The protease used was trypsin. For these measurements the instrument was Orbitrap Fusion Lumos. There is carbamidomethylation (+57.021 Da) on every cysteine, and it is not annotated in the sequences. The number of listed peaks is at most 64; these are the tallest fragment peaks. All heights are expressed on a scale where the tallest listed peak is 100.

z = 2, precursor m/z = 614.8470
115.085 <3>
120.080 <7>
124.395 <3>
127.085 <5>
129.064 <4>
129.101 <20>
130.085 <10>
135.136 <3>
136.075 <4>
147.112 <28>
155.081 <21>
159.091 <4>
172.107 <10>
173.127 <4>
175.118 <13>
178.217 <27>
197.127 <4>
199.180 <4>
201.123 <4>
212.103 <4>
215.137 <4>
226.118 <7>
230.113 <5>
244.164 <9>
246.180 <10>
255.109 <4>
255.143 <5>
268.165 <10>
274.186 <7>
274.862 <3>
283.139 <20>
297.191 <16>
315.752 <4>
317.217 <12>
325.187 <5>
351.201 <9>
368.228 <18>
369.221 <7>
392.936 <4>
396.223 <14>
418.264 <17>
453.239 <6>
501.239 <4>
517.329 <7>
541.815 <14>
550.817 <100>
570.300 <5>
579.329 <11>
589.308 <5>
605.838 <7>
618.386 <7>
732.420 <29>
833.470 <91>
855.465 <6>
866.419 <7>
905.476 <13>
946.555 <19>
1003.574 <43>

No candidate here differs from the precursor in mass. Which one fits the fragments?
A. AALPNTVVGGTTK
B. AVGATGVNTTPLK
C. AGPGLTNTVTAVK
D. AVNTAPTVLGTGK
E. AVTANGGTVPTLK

Select C (AGPGLTNTVTAVK). The b and y ion matches total 2 for A, 2 for B, 16 for C, 2 for D and 2 for E.

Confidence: 99%
Interpreted peaks: internal-GP-CO 127.085 | b2 129.064 | y1-H2O 129.101 | y1-NH3 130.085 | y1 147.112 | internal-GP 155.081 | internal-TV-CO 173.127 | internal-LT-H2O 197.127 | internal-TV 201.123 | internal-GPG 212.103 | internal-LT 215.137 | b3 226.118 | y2 246.180 | a4 255.143 | internal-PGL 268.165 | b4 283.139 | y3 317.217 | internal-GPGL 325.187 | a5 368.228 | b5 396.223 | y4 418.264 | y5 517.329 | y11-H2O^2 541.815 | y11^2 550.817 | y12^2 579.329 | precursor-H2O^2 605.838 | y6 618.386 | y7 732.420 | y8 833.470 | y9 946.555 | y10 1003.574